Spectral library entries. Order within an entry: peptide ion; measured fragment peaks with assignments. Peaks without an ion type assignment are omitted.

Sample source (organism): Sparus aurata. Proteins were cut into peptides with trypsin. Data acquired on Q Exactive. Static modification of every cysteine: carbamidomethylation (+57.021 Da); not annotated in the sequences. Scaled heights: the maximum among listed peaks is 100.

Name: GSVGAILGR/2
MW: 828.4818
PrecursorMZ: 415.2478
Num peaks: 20
60.045 4 immonium S
72.081 100 immonium V
86.097 98 immonium L/I
101.071 6 int GA-28
117.066 4 a2
129.065 4 int GA
129.102 15 int VG-28
145.060 4 b2
157.096 5 int VG
158.092 6 y1-17
175.118 20 y1
226.117 8 b3-18
232.139 4 y2
242.148 5 int GAI
328.195 5 y3-17
345.223 22 y3
458.306 9 y4
529.343 8 y5
586.364 51 y6
685.430 3 y7
Certainty: 99%

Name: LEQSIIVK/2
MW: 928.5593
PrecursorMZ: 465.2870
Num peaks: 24
72.081 19 immonium V
84.044 8 immonium E-18
84.081 21 immonium K-17
86.096 100 immonium L/I
101.071 10 immonium Q
102.055 6 immonium E
129.102 18 y1-18
130.086 13 y1-17
147.112 25 y1
173.127 2 int SI-28
201.122 4 int SI
215.138 27 a2
216.097 2 int QS
243.132 11 b2
246.180 7 y2
314.205 3 int SII
329.179 4 int QSI
359.263 5 y3
440.211 3 b4-18
442.263 3 int QSII
559.378 5 y5
670.408 4 y6-17
687.435 8 y6
816.477 6 y7
Certainty: 99%